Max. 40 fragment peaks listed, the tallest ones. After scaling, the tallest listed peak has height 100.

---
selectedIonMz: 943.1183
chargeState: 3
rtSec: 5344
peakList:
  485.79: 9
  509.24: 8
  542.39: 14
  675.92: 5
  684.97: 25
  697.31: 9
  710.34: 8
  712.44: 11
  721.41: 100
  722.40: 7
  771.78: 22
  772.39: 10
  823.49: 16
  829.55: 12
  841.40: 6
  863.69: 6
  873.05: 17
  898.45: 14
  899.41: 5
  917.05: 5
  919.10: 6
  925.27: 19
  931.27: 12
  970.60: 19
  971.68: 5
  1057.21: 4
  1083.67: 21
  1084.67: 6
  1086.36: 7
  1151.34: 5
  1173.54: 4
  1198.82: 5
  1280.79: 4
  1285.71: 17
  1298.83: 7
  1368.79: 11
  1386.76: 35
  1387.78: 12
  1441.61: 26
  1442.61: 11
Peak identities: 509.24 y5+ | 697.31 y7+ | 841.40 y9+ | 898.45 y10+ | 1086.36 y12+ | 1173.54 y13+ | 1441.61 y17+ | 721.41 y17++ | 771.78 y18++ | 873.05 y20++ | 710.34 b3+ | 823.49 b4+ | 970.60 b5+ | 485.79 b5++ | 1083.67 b6+ | 542.39 b6++ | 1198.82 b7+ | 1285.71 b8+ | 1386.76 b9+ | 1298.83 b24++ | 712.44 y17-H2O++ | 1368.79 b9-H2O+ | 1057.21 b19-H2O++ | 899.41 y10+ M+1 | 971.68 b5+ M+1 | 1084.67 b6+ M+1 | 1387.78 b9+ M+1 | 1442.61 y17+ M+1
Suggested sequence: (+304.21)-YIELFLN(+0.98)STPGGGSGMGGSGMGGYGR 98%
Modified residues: a TMTpro tag on the N-terminus and deamidation on N7; Elemental formula: C116[13C]7H188N30[15N]2O40S2; Mass error: +1.9 ppm; Intensity explained: 79%; Protein's organism: Homo sapiens; Measured neutral mass: 2826.333 Da

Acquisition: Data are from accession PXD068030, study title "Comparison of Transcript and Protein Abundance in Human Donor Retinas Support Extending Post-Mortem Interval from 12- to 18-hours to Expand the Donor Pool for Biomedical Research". Sample organism: Homo sapiens. Sample details: material: retina (macular punch inferior to fovea); mixed in multiplex: post-mortem interval 12 h and 18 h, 7 donors; fraction: high pH fraction 30% acetonitrile. For digestion, trypsin was used. MS2 spectra: CID, acquired on Orbitrap Eclipse. Fragment tolerance: 0.5 m/z.